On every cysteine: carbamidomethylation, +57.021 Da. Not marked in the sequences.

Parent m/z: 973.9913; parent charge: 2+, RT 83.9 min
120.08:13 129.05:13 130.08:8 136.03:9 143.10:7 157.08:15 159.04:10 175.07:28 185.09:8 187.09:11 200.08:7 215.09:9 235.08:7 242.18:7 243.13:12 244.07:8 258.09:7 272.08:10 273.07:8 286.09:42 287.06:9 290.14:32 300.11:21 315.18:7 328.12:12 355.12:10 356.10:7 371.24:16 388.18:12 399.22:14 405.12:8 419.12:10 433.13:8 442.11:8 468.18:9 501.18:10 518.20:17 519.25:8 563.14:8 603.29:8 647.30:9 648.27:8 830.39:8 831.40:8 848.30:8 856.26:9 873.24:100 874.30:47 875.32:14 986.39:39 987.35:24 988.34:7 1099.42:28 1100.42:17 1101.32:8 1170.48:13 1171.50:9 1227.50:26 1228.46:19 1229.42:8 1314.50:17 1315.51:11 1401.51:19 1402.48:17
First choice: VGEIFSSGALLPEELDDR
Estimated confidence: almost certain
Competing matches: n/a
Modifications: none | Monoisotopic mass: 1945.9633 Da | Matched intensity: 68% | Bond coverage: 15 of 17 | Source protein: RRM domain-containing protein (A0A913Y457) | Species: Exaiptasia diaphana | Stretches of unproven order: V1-G2, P12-E13
Peak labels: y7 at 873.24, y7 isotope at 874.30, b3 at 286.09, y8 at 986.39, y2 at 290.14, y9 at 1099.42, y1 at 175.07, y11 at 1227.50, y8 isotope at 987.35, y13 at 1401.51, y11 isotope at 1228.46, y9 isotope at 1100.42, y4 at 518.20, y12 at 1314.50, y13 isotope at 1402.48, a4 at 371.24, b2 at 157.08, b4 at 399.22, imm. F at 120.08, y10 at 1170.48, a2 at 129.05, y12 isotope at 1315.51, y4-NH3 at 501.18, y2-H2O at 272.08, y5 at 647.30, y7-NH3 at 856.26, b9 at 848.30, y3 at 405.12, b9-H2O at 830.39, y4 isotope at 519.25, a3 at 258.09

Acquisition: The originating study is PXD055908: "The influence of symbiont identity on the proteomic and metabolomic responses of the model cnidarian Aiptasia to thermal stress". The sample was obtained from Exaiptasia diaphana. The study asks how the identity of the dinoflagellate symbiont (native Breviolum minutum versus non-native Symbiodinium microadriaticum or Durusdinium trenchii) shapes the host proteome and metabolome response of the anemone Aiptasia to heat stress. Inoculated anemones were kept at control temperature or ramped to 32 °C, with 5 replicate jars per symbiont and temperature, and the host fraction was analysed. Experimental condition: material: host tissue fraction (symbionts removed). The proteins were cleaved with trypsin. The measurements used Orbitrap Fusion Lumos as the mass spectrometer and HCD for fragmentation. The fragment scans are low resolution (about ±0.5 m/z).